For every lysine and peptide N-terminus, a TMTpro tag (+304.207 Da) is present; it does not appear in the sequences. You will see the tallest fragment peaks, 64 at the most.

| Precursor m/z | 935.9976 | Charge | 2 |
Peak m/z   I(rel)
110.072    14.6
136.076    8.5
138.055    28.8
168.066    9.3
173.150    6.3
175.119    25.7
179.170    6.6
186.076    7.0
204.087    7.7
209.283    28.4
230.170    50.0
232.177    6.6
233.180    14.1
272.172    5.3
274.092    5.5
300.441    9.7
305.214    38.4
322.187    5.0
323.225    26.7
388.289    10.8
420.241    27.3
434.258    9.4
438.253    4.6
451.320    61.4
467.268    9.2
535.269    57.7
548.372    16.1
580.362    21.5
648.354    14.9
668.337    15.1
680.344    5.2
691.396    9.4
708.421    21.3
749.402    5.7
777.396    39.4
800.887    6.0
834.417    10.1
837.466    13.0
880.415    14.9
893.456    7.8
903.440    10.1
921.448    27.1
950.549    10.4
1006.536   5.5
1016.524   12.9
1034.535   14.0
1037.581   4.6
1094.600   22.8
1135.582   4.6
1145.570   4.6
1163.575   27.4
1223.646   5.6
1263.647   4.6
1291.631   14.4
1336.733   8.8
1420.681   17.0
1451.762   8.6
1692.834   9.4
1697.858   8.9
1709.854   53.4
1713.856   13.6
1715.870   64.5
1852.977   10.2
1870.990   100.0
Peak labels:
- y1 +K, 451.320
- y2 +E, 580.362
- y3 +Q, 708.421
- y4 +E, 837.466
- y5 +L, 950.549
- y6 +S, 1037.581
- y7 +G, 1094.600
- y8 +E, 1223.646
- y9 +L, 1336.733
- y10 +D, 1451.762
- b1 +D, 420.241
- b2 +D, 535.269
- b3 +L, 648.354
- b4 +E, 777.396
- b5 +G, 834.417
- b6 +S, 921.448
- b7 +L, 1034.535
- b8 +E, 1163.575
- b9 +Q, 1291.631
- b10 +E, 1420.681
- y3-NH3, 691.396
- y5-NH3++, 467.268
- b6-H2O, 903.440
- b7-H2O, 1016.524
- b8-H2O, 1145.570
- a4, 749.402
- a6, 893.456
- a7, 1006.536
- a8, 1135.582
- a9, 1263.647
- precursor, 1870.990
- cleaved tag, 305.214
Plausible peptides:
1. DDLEGSLEQEK (confidence 99%)
Mods: only the fixed ones
Monoisotopic mass: 1869.9817 Da
Precursor error: -0.6 ppm
Matched intensity: 56%
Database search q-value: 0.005
Cleavage: one end was not made by the enzyme
Order not shown by the fragments: none

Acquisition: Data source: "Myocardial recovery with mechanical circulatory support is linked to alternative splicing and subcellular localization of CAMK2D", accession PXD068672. The sample derives from Homo sapiens. The study looks for molecular signatures of myocardial recovery after left ventricular assist device (LVAD) support in heart failure. Paired pre- and post-LVAD left ventricular samples from responders and non-responders, plus non-failing control hearts, were profiled by TMTpro quantitative proteomics and phosphoproteomics. Protease for the digest: trypsin. What were the spectra measured on? Q Exactive HF-X. Where isotope peaks gave a fragment's charge, it was converted to its singly charged m/z.